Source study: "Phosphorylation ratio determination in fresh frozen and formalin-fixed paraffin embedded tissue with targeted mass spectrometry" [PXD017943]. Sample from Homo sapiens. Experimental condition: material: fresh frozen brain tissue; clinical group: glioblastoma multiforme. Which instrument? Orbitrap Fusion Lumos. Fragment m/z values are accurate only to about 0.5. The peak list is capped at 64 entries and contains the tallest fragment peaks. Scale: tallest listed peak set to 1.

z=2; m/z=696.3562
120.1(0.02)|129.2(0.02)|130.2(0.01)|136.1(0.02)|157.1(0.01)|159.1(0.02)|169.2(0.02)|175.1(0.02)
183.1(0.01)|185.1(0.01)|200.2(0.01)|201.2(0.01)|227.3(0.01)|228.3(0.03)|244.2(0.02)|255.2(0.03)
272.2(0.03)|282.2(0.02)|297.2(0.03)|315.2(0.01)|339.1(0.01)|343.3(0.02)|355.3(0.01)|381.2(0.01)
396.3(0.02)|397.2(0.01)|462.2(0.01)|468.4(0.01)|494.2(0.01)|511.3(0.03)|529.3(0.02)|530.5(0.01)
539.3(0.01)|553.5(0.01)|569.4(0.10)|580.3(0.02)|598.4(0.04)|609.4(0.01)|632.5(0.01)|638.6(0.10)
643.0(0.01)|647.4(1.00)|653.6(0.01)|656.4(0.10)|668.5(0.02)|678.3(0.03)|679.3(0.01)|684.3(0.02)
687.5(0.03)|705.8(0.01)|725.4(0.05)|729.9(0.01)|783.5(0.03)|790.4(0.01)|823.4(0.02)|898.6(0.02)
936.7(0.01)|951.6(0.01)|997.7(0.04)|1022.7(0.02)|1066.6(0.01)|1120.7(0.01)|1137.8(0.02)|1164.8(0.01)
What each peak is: 175.1 (y(1)+ +R) | 272.2 (y(2)+ +P) | 343.3 (y(3)+ +A) | 569.4 (y(5)+ +LL) | 783.5 (y(7)+ +VD) | 898.6 (y(8)+ +D) | 997.7 (y(9)+ +V) | 228.3 (b(2)+ +RA) | 255.2 (y(2)-NH3+) | 1066.6 (y(10)-H3PO4+) | 297.2 (b(3)-H3PO4+) | 396.3 (b(4)-H3PO4+) | 511.3 (b(5)-H3PO4+) | 725.4 (b(7)-H3PO4+) | 951.6 (b(9)-H3PO4+) | 1022.7 (b(10)-H3PO4+) | 647.4 (precursor-H3PO4++) | 687.5 (precursor-H2O++)
Sequence: RAS(ph)VDVDLLAPR
Estimated confidence: confident, 99%
PTMs: phosphorylation on S3; Matched intensity: 64%; Bonds covered: 8 of 11; Protein's organism: Homo sapiens; Stretches of unproven order: R1-A2, V6-D7